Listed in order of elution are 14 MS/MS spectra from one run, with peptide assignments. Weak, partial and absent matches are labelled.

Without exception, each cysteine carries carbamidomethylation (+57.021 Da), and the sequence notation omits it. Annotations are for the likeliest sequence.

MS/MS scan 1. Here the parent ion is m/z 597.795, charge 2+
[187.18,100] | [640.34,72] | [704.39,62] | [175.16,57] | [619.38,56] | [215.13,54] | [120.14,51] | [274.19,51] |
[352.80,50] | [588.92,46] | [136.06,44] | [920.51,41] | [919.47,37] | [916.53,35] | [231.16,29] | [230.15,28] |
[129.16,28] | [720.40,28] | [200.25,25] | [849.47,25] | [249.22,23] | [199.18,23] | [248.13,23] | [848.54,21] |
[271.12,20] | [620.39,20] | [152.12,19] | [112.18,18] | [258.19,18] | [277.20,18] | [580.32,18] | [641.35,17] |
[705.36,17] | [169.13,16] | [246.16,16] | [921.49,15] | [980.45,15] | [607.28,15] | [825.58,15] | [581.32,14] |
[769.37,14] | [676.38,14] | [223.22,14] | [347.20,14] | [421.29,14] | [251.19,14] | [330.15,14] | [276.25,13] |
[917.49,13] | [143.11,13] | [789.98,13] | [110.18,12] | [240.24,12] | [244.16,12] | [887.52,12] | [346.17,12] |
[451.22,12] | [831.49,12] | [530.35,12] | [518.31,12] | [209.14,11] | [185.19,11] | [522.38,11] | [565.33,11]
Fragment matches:
175.16 y1
274.19 y2
421.29 y3
607.28 y5
704.39 y6
352.80 y6²⁺
980.45 y8
215.13 b2
187.18 a2
588.92 precursor-H2O²⁺
120.14 imm(F)
705.36 y6+i
Proposed sequence: TLFEPGEM(ox)VR
How sure: medium, 75%

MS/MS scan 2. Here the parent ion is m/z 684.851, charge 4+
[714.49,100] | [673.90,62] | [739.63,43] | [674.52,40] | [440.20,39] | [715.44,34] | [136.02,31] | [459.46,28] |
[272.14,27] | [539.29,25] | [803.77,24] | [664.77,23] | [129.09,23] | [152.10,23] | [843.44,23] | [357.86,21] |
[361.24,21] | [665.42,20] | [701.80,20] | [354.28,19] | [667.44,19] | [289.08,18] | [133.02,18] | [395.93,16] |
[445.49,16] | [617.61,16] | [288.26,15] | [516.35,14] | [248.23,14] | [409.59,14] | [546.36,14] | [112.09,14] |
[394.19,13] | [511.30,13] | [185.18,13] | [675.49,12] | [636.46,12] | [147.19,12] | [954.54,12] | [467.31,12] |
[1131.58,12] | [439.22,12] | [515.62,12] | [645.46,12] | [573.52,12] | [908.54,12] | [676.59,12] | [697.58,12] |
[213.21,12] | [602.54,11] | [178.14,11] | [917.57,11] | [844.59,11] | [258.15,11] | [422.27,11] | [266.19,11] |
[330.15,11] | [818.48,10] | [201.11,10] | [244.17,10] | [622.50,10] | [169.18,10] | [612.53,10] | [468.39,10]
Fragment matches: no assignments
Proposed sequence: no peptide assigned

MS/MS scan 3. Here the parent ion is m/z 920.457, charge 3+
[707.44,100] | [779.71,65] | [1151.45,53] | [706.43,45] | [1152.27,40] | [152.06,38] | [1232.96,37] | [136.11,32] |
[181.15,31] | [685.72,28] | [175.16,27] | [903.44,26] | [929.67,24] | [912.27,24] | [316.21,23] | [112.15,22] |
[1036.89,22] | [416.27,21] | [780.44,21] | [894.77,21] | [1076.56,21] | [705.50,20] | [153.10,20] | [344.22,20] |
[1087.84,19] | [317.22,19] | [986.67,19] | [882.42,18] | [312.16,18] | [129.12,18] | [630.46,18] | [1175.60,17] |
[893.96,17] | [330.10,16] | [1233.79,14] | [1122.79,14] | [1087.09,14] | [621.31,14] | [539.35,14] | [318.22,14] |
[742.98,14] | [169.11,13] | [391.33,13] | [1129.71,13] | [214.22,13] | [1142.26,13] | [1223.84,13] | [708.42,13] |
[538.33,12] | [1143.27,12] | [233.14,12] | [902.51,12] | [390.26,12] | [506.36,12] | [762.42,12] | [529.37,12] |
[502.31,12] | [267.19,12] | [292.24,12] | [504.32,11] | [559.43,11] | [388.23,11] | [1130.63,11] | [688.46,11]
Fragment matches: no assignments
Proposed sequence: unknown

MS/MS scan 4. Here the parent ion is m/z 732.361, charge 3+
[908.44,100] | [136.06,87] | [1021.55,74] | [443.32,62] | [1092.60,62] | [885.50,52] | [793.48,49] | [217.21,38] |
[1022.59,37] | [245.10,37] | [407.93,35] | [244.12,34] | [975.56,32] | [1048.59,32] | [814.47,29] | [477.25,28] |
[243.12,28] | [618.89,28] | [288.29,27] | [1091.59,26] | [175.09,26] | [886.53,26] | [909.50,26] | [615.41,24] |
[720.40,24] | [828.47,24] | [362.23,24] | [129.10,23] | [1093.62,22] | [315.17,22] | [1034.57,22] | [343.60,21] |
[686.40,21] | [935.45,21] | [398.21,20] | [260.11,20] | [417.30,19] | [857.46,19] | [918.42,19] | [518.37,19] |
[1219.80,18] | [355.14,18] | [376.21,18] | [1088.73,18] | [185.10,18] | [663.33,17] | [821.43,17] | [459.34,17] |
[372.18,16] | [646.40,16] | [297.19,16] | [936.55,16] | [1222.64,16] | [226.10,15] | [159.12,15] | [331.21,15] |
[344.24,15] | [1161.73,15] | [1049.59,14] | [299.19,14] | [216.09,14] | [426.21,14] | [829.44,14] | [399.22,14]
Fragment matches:
362.23 y3
646.40 y11²⁺
243.12 b2
372.18 b3
975.56 b10
1088.73 b11
129.10 y1-H2O
908.44 b17-H2O²⁺
344.24 a3 or y3-H2O
136.06 imm(Y)
Proposed sequence: ELEYIAAGGALINM(ox)DQQNTK
How sure: very low, 35%
Also possible: RMQAAGAQAYLVNTGWNGTGK via the M+1 peak - very low, 20%

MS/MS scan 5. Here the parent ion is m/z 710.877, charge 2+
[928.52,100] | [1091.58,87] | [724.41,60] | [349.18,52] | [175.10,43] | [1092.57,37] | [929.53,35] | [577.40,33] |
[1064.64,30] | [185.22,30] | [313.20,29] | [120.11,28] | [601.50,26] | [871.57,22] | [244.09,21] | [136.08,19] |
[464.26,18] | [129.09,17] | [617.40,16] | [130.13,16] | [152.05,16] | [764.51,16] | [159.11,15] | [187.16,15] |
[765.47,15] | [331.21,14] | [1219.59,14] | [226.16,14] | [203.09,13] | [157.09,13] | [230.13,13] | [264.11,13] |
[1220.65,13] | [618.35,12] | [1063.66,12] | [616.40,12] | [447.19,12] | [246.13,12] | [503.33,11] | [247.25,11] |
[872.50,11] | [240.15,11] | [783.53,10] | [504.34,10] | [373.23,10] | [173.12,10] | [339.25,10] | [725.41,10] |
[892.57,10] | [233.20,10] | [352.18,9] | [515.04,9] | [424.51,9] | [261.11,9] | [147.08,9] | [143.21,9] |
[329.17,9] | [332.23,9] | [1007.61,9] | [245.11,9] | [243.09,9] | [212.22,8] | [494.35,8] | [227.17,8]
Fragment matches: no assignments
Proposed sequence: not identified

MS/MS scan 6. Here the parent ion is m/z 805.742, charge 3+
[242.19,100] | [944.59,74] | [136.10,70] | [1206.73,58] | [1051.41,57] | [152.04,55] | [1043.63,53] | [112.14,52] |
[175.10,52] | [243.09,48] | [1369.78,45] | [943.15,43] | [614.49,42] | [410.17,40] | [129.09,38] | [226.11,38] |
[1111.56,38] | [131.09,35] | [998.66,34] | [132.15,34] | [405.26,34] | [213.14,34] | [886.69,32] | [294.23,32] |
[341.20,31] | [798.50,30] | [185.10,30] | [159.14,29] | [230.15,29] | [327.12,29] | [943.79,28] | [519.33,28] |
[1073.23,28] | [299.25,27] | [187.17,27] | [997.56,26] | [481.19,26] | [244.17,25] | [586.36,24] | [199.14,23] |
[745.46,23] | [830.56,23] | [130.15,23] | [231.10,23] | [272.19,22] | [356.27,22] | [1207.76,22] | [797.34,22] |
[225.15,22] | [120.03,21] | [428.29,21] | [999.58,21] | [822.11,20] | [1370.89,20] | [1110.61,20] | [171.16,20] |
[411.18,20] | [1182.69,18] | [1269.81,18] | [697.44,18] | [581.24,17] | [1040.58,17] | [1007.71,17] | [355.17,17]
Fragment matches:
175.10 y1
745.46 y7
822.11 y14²⁺
886.69 y15²⁺
943.15 y16²⁺
1007.71 y17²⁺
1051.41 y18²⁺
187.17 b2
614.49 b16³⁺
159.14 a2
Proposed sequence: GEQSELEKERDQLQGILASER
How sure: fairly high, 90%

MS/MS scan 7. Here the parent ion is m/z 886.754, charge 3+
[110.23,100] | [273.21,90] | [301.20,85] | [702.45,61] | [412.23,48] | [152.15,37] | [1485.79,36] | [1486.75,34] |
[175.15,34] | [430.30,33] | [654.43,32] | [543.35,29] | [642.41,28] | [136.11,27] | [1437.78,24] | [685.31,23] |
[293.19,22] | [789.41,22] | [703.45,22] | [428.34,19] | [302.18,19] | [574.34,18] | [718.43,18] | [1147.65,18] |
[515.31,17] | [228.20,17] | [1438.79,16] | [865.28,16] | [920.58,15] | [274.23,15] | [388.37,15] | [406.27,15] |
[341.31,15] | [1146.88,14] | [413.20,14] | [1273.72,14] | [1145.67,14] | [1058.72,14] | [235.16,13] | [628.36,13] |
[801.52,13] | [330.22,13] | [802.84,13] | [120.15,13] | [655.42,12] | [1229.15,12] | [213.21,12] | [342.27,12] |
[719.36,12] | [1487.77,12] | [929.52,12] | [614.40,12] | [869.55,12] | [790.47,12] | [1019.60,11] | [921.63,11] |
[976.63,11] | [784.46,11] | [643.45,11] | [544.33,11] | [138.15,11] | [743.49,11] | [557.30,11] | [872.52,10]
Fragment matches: no assignments
Proposed sequence: unassigned

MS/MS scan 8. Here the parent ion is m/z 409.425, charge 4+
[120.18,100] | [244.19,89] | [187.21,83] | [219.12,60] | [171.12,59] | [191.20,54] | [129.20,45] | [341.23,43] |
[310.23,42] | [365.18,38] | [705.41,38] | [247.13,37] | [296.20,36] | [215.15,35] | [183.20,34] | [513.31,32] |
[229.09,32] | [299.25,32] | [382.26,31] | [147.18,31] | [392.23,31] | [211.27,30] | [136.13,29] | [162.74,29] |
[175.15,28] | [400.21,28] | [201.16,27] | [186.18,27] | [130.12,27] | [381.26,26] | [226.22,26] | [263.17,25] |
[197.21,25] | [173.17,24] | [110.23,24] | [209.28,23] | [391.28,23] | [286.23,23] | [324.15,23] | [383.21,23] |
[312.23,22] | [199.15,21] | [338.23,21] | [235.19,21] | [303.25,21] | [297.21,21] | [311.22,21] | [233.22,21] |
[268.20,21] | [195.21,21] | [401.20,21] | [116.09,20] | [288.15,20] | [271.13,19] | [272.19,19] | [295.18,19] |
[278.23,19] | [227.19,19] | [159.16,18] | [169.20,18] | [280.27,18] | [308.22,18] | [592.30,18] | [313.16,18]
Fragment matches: no assignments
Proposed sequence: no confident match

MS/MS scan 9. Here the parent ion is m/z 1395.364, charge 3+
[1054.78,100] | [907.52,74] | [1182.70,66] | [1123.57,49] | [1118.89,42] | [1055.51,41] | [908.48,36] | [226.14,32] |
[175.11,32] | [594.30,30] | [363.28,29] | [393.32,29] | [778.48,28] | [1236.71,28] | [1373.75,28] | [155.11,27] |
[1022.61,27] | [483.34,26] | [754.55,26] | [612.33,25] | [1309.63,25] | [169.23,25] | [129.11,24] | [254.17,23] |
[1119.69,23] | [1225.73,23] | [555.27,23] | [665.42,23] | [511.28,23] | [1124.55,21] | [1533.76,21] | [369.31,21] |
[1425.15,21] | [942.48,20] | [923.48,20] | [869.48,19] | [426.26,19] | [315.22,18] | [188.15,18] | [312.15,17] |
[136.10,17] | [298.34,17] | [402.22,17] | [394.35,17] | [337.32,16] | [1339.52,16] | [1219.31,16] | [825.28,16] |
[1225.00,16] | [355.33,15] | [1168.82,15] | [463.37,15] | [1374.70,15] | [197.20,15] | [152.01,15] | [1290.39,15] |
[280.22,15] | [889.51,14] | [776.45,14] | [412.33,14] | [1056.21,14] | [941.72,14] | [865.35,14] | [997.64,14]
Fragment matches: no assignments
Proposed sequence: unknown

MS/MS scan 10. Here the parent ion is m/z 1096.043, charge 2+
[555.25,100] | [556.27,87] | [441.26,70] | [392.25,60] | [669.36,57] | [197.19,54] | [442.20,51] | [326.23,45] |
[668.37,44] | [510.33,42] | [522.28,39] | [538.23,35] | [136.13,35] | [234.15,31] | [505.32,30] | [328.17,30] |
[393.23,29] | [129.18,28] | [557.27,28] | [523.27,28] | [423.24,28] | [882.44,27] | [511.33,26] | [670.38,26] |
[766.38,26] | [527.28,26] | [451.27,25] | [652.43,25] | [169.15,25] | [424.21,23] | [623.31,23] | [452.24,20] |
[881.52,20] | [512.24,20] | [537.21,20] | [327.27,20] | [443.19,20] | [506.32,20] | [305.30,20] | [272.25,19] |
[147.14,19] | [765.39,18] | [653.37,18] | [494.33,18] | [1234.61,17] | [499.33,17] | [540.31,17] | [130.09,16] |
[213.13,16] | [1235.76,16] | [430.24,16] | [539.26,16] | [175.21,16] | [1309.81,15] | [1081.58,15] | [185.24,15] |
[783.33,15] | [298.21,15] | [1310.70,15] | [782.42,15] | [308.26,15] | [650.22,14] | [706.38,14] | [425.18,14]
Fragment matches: no assignments
Proposed sequence: no peptide assigned

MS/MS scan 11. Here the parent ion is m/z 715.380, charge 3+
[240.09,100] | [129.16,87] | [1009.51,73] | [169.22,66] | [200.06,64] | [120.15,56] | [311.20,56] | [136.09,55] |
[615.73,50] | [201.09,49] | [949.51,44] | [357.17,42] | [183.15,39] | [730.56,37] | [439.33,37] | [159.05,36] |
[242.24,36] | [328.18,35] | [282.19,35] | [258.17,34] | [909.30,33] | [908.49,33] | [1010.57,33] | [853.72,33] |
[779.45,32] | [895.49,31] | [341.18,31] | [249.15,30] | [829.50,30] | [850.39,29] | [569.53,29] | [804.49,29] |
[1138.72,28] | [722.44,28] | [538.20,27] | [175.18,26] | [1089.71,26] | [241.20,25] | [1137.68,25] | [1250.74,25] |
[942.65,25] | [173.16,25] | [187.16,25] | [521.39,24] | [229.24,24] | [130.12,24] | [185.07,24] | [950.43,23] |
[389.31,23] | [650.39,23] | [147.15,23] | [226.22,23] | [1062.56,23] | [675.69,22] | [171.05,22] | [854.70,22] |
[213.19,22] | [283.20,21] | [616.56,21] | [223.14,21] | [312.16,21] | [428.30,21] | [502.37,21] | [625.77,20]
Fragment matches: no assignments
Proposed sequence: unassigned

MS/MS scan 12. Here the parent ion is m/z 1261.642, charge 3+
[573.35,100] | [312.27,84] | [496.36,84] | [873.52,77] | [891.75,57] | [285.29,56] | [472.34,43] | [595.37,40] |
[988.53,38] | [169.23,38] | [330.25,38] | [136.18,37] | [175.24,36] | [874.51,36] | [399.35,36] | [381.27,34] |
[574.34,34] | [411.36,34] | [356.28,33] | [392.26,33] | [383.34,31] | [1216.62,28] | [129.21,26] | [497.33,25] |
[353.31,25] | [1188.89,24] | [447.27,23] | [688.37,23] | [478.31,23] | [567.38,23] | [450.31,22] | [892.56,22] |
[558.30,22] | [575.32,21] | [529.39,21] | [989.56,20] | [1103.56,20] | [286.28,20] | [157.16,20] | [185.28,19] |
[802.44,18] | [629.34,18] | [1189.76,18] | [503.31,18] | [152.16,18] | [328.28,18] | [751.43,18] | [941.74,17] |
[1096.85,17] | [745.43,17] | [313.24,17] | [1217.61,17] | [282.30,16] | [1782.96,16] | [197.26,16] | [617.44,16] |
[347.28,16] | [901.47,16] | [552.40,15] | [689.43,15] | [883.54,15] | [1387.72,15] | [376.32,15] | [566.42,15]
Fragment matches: no assignments
Proposed sequence: no confident match

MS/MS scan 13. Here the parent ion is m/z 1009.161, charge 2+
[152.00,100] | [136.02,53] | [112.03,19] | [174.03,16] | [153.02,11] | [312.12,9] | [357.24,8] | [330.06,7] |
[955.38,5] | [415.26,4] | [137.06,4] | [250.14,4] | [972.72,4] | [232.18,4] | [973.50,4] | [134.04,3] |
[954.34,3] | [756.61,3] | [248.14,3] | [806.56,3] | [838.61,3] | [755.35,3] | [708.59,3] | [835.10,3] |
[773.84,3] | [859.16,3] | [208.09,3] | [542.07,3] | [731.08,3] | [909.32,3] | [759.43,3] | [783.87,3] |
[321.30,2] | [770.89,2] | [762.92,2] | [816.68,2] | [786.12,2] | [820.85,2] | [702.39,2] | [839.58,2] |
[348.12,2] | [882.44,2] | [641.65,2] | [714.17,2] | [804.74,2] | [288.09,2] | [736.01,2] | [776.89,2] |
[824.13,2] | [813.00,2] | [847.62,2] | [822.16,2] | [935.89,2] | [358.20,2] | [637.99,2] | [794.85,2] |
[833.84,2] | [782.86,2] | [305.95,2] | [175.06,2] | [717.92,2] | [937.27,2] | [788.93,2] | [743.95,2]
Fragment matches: no assignments
Proposed sequence: no confident match

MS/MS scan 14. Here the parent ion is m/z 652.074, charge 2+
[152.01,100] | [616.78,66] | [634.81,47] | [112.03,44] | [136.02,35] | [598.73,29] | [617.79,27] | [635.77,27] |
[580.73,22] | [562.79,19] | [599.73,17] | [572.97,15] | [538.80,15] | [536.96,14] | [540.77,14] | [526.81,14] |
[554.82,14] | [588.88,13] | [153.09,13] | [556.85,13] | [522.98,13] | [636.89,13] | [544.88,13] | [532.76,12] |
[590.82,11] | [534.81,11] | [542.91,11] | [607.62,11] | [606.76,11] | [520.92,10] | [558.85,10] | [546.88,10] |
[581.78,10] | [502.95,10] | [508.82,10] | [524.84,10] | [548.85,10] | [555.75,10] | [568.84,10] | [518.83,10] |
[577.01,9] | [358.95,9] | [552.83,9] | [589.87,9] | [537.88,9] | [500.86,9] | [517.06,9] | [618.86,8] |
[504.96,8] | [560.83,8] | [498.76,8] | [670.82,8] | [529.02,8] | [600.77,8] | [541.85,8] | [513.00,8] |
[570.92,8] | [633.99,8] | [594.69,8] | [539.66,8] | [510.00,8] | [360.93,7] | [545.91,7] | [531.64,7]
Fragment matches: no assignments
Proposed sequence: no reliable match

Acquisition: Source organism: Escherichia coli. Experimental condition: material: cell pellet; medium: Mueller-Hinton II broth; time: overnight culture. Digestion protease: trypsin. Run on Orbitrap Fusion Lumos, fragmented with HCD. Fragments were measured at unit resolution, so match them within 0.5 m/z.